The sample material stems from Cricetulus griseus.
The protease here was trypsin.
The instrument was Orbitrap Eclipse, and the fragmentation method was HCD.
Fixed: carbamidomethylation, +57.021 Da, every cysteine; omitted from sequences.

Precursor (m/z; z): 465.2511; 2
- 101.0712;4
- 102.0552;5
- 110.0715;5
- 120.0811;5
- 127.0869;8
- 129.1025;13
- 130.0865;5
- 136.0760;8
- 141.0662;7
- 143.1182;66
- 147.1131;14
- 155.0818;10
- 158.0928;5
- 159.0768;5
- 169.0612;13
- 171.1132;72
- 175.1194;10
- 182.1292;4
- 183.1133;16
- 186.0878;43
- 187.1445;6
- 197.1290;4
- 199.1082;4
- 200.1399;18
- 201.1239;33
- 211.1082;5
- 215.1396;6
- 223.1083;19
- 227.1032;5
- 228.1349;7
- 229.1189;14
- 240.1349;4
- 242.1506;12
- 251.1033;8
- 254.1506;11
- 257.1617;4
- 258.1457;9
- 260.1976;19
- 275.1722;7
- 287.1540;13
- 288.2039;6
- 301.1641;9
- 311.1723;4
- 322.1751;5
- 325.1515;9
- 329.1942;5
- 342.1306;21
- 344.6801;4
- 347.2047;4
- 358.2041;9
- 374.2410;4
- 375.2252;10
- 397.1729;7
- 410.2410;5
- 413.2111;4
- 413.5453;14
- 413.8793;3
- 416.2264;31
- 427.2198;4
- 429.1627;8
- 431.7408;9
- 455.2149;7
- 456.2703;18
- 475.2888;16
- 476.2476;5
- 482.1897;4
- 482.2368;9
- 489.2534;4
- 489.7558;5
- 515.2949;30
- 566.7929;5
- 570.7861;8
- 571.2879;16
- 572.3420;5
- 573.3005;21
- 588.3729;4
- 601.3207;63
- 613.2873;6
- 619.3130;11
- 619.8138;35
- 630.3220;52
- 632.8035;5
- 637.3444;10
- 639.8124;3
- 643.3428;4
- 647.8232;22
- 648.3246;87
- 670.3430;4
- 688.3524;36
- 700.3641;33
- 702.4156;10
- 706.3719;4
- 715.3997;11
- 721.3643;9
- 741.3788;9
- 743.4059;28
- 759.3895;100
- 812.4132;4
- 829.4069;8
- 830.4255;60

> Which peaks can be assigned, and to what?
E immonium	102.0552
y1-H2O	129.1025
y1-NH3	130.0865
a2	143.1182
y1	147.1131
b2	171.1132
b3	242.1506
y2	260.1976
y5²⁺	301.1641
b4-H2O	311.1723
internal PED	342.1306
y6²⁺	344.6801
y3	375.2252
internal SPED	429.1627
internal PEDL	455.2149
y5	601.3207
y6-H2O	670.3430
y6	688.3524
y7-H2O	741.3788
y7	759.3895
y8-H2O	812.4132
y8	830.4255

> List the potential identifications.
VAASPEDLK
Reliability: high
Apparently also in the isolation window: ANIDVSGPR (2+, m/z 464.75): y1 175.1194, b2 186.0878, y3 329.1942, y4 416.2264, y5 515.2949, y6 630.3220, y7 743.4059